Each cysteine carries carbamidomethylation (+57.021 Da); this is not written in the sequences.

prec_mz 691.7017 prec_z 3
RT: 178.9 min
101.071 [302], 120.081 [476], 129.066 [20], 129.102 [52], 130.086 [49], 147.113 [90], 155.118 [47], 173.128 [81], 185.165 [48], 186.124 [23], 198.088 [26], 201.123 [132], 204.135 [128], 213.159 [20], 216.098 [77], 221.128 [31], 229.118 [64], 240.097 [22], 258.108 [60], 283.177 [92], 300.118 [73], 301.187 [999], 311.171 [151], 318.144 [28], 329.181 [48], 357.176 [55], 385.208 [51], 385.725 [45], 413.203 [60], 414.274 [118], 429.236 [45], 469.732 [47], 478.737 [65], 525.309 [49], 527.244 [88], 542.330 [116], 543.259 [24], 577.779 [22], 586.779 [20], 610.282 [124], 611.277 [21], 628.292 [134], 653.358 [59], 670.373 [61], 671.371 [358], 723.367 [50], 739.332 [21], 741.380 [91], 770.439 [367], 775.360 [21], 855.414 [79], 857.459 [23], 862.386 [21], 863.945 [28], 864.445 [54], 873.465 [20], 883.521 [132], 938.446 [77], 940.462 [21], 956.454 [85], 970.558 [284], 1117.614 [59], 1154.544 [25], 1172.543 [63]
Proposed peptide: ISQPSDINTFSLVEQLPGK (firm, 99%)
Formula: C92H149N23O31
Mass error: +2.1 ppm
Explained intensity: 89%
Protein match: Phosphatidylinositol 4-phosphate 3-kinase C2 domain-containing subunit beta (PIK3C2B, O00750)
Position in protein: 183-201
Neutral mass: 2072.083 Da
Order not fixed by the main ion series: I1-S2, P4-D6
Annotated peaks: 301.187 (y3) | 120.081 (F immonium) | 770.439 (y7) | 671.371 (y6) | 101.071 (Q immonium) | 970.558 (y9) | 311.171 (b3-H2O) | 628.292 (b6) | 883.521 (y8) | 201.123 (b2) | 204.135 (y2) | 610.282 (b6-H2O) | 414.274 (y4) | 542.330 (y5) | 283.177 (y3-H2O) | 741.380 (b7) | 147.113 (y1) | 527.244 (internal-PSDIN) | 173.128 (a2) | 855.414 (b8) | 938.446 (b9-H2O) | 216.098 (internal-SQ) | 300.118 (internal-PSD) | 229.118 (internal-DI) | 1172.543 (b11-H2O) | 258.108 (internal-EQ) | 413.203 (internal-PSDI) | 653.358 (y6-H2O) | 1117.614 (y10) | 357.176 (internal-VEQ) | 864.445 (y16-NH3²⁺) | 129.102 (y1-H2O) | 723.367 (b7-H2O) | 130.086 (y1-NH3) | 525.309 (y5-NH3) | 185.165 (internal-LV-CO) | 329.181 (b3) | 429.236 (internal-SLVE) | 385.725 (y7²⁺) | 863.945 (y16-H2O²⁺) | 198.088 (internal-SQ-H2O) | 186.124 (y2-H2O) | 240.097 (internal-EQ-H2O) | 213.159 (internal-LV)

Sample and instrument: The analysed material came from Homo sapiens. Sample conditions: material: colorectal tissue, microdissected cells (FFPE); clinical group: adenoma. Proteins were digested with trypsin. Peptide fragmentation: HCD.